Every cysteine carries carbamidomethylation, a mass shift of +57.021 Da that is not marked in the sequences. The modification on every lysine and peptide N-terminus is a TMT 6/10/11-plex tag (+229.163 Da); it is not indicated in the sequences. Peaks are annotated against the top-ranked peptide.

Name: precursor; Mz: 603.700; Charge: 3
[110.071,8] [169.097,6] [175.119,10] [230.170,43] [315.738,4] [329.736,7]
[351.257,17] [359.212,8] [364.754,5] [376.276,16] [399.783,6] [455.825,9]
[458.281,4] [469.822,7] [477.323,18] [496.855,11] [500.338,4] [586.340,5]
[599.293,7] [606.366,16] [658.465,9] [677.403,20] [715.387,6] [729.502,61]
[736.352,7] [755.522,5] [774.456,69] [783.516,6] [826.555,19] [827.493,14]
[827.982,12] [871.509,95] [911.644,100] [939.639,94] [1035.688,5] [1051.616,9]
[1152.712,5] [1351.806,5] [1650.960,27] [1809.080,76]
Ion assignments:
mz,ion
230.170,whole tag
359.212,b1
376.276,y1
458.281,b2
586.340,b3
1152.712,y6
1351.806,y8
1809.080,parent
ID: EVQAFASNKK (90%)
Modifications: only the fixed ones; Monoisotopic mass: 1808.0765 Da; Share of listed intensity explained: 19%; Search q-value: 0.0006; Species: Homo sapiens; Measured neutral mass: 1808.078 Da

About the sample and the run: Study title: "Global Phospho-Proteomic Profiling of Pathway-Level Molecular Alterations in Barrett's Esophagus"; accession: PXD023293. Species of origin: Homo sapiens. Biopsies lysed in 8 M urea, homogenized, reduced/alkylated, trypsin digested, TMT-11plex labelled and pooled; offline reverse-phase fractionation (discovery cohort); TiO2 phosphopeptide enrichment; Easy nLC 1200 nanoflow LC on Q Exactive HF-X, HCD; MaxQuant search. Sample conditions: material: esophageal biopsy; multiplexed: Barrett's esophagus, paired adjacent normal and non-Barrett's control biopsies. Cleaved with trypsin. Spectra from Q Exactive HF-X. Multiply charged fragments may be listed at their singly charged m/z, since the data were charge-deconvoluted.